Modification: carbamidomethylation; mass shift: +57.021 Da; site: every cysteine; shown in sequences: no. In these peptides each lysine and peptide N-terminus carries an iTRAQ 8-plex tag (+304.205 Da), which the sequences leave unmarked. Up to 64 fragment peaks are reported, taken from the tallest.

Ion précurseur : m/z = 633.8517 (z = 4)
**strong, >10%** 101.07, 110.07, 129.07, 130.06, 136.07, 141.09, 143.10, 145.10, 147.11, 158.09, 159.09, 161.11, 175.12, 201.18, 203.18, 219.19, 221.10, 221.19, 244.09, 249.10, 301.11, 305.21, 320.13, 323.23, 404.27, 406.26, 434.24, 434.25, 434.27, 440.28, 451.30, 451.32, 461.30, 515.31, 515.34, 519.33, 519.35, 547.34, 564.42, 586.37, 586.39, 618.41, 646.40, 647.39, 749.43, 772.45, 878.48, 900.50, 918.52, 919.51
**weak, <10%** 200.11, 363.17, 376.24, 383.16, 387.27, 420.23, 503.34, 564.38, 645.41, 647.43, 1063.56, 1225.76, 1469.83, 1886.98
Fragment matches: 101.07 -> imm Q; 136.07 -> imm Y; 158.09 -> y1-NH3; 175.12 -> y1; 301.11 -> int DGQ; 305.21 -> intact tag; 387.27 -> y3; 406.26 -> a1; 434.25 -> b1; 519.35 -> a2; 547.34 -> b2; 586.37 -> y5; 618.41 -> a3; 646.40 -> b3; 749.43 -> y6; 878.48 -> y7; 1063.56 -> y9; 1225.76 -> b5; 1469.83 -> b7; 1886.98 -> y13
Interpretation: ELVFKEDGQEYAQVLR (prob. 99%)
Mods: only the fixed ones
Theoretical neutral mass: 2531.3845 Da
Share of listed intensity explained: 40%
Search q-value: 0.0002

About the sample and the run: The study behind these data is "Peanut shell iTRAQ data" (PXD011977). The sample comes from Arachis hypogaea. Sample conditions: run type: fraction series; material: shell; extract: high-pH reversed-phase peptide fraction; itraq channels: mixed treatment conditions. Peptides were generated by digestion with trypsin. Source instrument: TripleTOF 5600.